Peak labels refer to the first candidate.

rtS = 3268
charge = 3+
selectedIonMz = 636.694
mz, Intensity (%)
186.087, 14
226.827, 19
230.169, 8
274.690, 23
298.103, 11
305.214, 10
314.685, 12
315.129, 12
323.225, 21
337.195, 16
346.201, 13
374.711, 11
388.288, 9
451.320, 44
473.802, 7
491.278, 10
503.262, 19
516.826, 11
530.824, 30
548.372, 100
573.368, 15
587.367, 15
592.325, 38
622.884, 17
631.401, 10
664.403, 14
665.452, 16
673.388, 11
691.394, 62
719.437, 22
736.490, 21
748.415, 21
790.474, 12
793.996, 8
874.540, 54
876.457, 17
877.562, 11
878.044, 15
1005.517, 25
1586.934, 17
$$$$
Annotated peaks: internal-GQ = 186.087; y2++ = 274.690; cleaved tag = 305.214; internal-GQE = 315.129; y1 = 451.320; b2 = 491.278; y2 = 548.372; b3 = 592.325; b4-H2O = 673.388; b4 = 691.394; y4 = 719.437; b5 = 748.415; y5 = 790.474; b7 = 1005.517
Matches:
* (+304.21)-GETVGQELAGNPK(+304.21) | 99%
Modifications: a TMTpro tag on the N-terminus and a TMTpro tag on K13
Chemical formula: C70[13C]14H140N18[15N]4O27
Theoretical neutral mass: 1907.0609 Da
Explained intensity: 49%
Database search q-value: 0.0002
Precursor neutral mass: 1907.060 Da

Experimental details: Digestion was done with trypsin. Spectra from Orbitrap Fusion Lumos.